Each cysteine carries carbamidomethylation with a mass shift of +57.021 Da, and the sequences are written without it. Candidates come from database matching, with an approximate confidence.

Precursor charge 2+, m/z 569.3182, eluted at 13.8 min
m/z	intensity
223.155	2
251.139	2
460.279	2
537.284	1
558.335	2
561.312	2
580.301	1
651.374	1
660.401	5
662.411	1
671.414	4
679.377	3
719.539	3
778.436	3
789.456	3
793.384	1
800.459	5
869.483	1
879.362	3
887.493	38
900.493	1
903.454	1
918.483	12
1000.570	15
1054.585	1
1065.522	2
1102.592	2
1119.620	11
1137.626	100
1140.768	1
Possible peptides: {"HLSEIVVGQR": "confident"}
Elemental formula: C49H84N16O15; Calculated mass: 1136.6302 Da; Precursor mass error: -7.3 ppm; Intensity explained: 76%; Protein match: Clp R domain-containing protein (PDIGIT_LOCUS9570, A0A9W4XPY2); Position in protein: 592-601; Species: Periconia digitata
Peak annotations:
- 1137.63: parent
- 887.49: y8
- 1000.57: y9
- 800.46: y7
- 671.41: y6
- 679.38: b6
- 778.44: b7
- 558.34: y5
- 223.16: a2
- 580.30: b5
- 869.48: y8-H2O
- 651.37: a6

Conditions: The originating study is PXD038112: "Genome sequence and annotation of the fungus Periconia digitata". Organism: Periconia digitata. Experimental condition: strain: Y3 (CNCM I-4278); material: mycelium. Proteins were subjected to digestion with trypsin. The instrument used was timsTOF Pro.